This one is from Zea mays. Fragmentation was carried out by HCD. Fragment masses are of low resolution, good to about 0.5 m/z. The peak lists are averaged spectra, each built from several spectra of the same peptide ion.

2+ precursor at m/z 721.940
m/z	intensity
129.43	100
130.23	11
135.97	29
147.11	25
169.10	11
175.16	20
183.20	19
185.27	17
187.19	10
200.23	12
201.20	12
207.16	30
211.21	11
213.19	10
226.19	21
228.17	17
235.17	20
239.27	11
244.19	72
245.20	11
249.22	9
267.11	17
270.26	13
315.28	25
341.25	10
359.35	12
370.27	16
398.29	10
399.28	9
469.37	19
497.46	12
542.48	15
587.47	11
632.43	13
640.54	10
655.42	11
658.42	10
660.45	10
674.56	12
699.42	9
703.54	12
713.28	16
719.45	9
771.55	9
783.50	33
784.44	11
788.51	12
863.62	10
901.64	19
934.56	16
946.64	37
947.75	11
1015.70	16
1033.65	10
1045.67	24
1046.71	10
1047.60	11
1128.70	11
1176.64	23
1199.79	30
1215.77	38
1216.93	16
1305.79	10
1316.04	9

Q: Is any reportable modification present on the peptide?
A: The answer is no.

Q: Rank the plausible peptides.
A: KVGLVYQLNIAPK
Conf.: 99%
Alternatives: none

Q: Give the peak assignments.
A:
- 147.11: y1
- 200.23: a2
- 211.21: b2-NH3
- 226.19: y2-H2O
- 228.17: b2
- 244.19: y2
- 315.28: y3
- 370.27: a4
- 398.29: b4
- 469.37: a5
- 497.46: b5
- 542.48: y5
- 632.43: a6
- 655.42: y6
- 660.45: b6
- 713.28: prec-H2O++
- 771.55: b7-NH3
- 783.50: y7
- 784.44: y7 M+1
- 788.51: b7
- 901.64: b8
- 946.64: y8
- 947.75: y8 M+1
- 1015.70: b9
- 1045.67: y9
- 1046.71: y9 M+1
- 1128.70: b10
- 1199.79: b11
- 1215.77: y11
- 1216.93: y11 M+1

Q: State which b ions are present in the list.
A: b2, b4, b5, b6, b7, b8, b9, b10 and b11.